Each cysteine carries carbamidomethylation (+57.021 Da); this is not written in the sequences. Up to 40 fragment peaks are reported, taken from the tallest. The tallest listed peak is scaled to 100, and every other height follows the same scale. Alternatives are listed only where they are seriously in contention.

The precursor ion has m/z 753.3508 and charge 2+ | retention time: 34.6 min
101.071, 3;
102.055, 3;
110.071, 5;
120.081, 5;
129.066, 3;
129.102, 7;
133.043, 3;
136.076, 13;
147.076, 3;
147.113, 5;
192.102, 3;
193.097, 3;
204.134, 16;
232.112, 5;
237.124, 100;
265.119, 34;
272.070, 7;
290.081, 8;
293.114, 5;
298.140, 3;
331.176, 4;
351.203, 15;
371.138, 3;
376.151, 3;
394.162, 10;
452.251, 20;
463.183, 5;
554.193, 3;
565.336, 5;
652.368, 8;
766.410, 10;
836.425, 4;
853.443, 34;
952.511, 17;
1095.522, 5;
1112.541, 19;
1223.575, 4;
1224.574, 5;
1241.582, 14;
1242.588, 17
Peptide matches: {"TYECVSNSLTFGK": "confident"}
Mods: only the fixed ones
Precursor error: +0.2 ppm
Share of listed intensity explained: 90%
Order not fixed by the main ion series: T1-Y2
Annotation: [(102.055, "immonium E"), (120.081, "immonium F"), (129.102, "y1-H2O"), (133.043, "immonium C(cam)"), (136.076, "immonium Y"), (147.113, "y1"), (204.134, "y2"), (237.124, "a2"), (265.119, "b2"), (272.070, "int(EC-H2O)"), (290.081, "int(EC)"), (293.114, "int(YE)"), (351.203, "y3"), (376.151, "b3-H2O"), (394.162, "b3"), (452.251, "y4"), (554.193, "b4"), (565.336, "y5"), (652.368, "y6"), (766.410, "y7"), (853.443, "y8"), (952.511, "y9"), (1095.522, "y10-NH3"), (1112.541, "y10"), (1223.575, "y11-H2O"), (1224.574, "y11-H2O iso1"), (1241.582, "y11"), (1242.588, "y11 iso1")]

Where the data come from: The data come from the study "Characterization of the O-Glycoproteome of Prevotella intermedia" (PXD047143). Sample origin: Prevotella intermedia ATCC 25611 = DSM 20706. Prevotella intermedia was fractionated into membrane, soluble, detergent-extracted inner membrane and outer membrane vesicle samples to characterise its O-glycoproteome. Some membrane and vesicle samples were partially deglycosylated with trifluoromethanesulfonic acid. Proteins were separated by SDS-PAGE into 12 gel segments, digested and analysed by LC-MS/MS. Conditions of this sample: strain: ATCC 25611. Proteins were cut into peptides with trypsin. Instrument for these spectra: Orbitrap Fusion Lumos.